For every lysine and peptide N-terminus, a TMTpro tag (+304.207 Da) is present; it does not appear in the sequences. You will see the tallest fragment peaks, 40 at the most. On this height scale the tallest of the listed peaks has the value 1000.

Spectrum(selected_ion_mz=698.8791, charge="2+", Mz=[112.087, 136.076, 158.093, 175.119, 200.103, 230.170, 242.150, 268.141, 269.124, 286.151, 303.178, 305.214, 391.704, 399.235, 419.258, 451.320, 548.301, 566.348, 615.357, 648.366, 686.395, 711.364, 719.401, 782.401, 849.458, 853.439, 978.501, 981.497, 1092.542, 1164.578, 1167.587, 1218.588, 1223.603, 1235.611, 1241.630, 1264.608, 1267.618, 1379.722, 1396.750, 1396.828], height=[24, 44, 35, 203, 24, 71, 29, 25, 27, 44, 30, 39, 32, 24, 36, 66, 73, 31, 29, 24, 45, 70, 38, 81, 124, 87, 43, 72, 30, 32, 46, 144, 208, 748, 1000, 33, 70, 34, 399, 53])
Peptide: NEYAAQLQR [0.99]
Modified residues: only the fixed ones; Formula: C54[13C]7H98N16[15N]2O19; Calculated mass: 1395.7431 Da; Matched intensity: 35%; Bond coverage: 8 of 8; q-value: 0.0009; From protein: Cdc42-interacting protein 4 (TRIP10, Q15642); Order not fixed by the main ion series: none
Assignments:
112.087,immonium R-NH3
136.076,immonium Y
158.093,y1-NH3
175.119,y1
286.151,y2-NH3
303.178,y2
305.214,whole tag
399.235,y3-NH3
419.258,b1
548.301,b2
615.357,y5
686.395,y6
711.364,b3
782.401,b4
849.458,y7
853.439,b5
978.501,y8
981.497,b6
1396.750,precursor

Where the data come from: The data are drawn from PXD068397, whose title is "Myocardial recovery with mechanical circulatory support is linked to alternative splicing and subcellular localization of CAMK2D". The material is from Homo sapiens. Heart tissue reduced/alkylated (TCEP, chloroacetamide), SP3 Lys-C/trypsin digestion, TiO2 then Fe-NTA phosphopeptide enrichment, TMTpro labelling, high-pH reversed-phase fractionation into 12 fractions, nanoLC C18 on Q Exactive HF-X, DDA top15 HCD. Proteins were subjected to digestion with trypsin. The measurements were made on Q Exactive HF-X. Peaks come from MaxQuant's processed lists, in which most multiply charged fragments are given as 1+.